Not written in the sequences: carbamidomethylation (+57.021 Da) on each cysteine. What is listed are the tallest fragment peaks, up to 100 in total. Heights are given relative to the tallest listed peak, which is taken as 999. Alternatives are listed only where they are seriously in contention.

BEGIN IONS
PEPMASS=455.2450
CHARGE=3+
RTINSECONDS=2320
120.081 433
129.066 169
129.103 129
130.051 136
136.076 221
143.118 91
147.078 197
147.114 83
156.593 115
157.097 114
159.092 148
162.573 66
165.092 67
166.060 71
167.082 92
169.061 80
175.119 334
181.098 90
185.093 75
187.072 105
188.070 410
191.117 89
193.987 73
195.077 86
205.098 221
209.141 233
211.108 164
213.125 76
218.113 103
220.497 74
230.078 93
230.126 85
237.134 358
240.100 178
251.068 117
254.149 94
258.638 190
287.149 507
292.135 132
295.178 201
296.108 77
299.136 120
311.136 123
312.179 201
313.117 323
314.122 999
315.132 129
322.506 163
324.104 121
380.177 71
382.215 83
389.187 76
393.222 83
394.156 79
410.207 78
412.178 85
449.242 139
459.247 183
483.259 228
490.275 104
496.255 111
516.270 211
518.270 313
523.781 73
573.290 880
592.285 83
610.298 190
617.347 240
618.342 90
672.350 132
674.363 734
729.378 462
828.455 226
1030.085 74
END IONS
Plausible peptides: {"EGIVHVGVGGFHR": "secure, 99%"}
Theoretical neutral mass: 1362.7157 Da
Mass error: -1.8 ppm
Intensity explained: 50%
Cleavages seen: 9 of 12
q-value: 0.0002
Species: Aspergillus oryzae
Residues whose order the peaks leave open: E1-G2, I3-V4, G7-V8
Assigned peaks: 120.081 -> F immonium, 129.103 -> int(VG-CO), 156.593 -> y2++, 157.097 -> int(VG), 169.061 -> b2-H2O, 175.119 -> y1, 187.072 -> b2, 205.098 -> int(GF), 209.141 -> int(VH-CO), 230.126 -> y3++, 237.134 -> int(VH), 258.638 -> y4++, 287.149 -> y5++, 312.179 -> y2, 393.222 -> y11+++, 449.242 -> p-H2O+++, 459.247 -> y3, 483.259 -> y9++, 516.270 -> y4, 518.270 -> b5-H2O, 573.290 -> y5, 617.347 -> b6-H2O, 674.363 -> b7-H2O, 729.378 -> y7, 828.455 -> y8

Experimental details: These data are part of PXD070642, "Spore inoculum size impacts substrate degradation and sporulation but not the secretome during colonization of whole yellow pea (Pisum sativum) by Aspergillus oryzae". Organisms in this study: Lathyrus oleraceus and Aspergillus oryzae RIB40. Conditions of this sample: material: aqueous extract of colonized pea; time: 7 days; medium: whole yellow pea (solid-state fermentation). The protease here was trypsin. Acquired on Orbitrap Exploris 480.